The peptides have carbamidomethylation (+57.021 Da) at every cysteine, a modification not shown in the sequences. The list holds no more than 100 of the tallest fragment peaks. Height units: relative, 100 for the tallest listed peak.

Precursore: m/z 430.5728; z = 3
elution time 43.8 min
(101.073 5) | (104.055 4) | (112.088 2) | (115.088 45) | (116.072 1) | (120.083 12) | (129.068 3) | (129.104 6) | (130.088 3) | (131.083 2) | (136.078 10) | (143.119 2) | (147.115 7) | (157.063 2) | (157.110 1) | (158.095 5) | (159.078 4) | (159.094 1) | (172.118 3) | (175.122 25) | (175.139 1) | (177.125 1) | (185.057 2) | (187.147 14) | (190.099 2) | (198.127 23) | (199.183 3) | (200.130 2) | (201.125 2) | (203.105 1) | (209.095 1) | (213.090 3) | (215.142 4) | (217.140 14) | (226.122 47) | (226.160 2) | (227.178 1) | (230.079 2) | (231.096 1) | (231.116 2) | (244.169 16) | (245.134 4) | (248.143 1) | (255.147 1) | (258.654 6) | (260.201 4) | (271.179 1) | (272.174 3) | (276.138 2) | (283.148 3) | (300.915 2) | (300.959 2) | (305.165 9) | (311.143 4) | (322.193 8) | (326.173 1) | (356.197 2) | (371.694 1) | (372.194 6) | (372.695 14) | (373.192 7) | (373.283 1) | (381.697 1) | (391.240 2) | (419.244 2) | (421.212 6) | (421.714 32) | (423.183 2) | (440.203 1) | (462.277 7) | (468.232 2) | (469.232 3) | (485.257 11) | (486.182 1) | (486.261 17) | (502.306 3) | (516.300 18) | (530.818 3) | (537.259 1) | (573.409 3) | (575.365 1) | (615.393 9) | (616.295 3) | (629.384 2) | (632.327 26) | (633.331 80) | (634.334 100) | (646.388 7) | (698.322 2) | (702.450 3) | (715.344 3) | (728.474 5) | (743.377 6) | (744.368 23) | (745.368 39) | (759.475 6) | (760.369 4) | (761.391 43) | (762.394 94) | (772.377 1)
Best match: DNIRDTIAFPK
Match probability: 90%
Competing matches: -
Calculated mass: 1288.6776 Da | Mass error: +14.7 ppm | Share of listed intensity explained: 7% | Cleavages seen: 6 of 10 | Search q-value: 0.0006 | Precursor neutral mass: 1288.697 Da
Ions assigned: 147.115 (y1), 244.169 (y2), 391.240 (y3), 462.277 (y4), 575.365 (y5), 530.818 (y9^2), 230.079 (b2), 715.344 (b6), 129.104 (y1-H2O), 130.088 (y1-NH3), 226.160 (y2-H2O), 698.322 (b6-NH3), 112.088 (imm(R-NH3)), 120.083 (imm(F))

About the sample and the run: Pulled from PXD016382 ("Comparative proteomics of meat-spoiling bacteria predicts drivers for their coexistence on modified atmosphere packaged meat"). Experimental condition: material: bacterial cells; medium: meat simulation medium; time: exponential growth phase. The protein sample was treated with trypsin for digestion. Spectra were acquired by HCD fragmentation; the instrument was Q Exactive HF-X.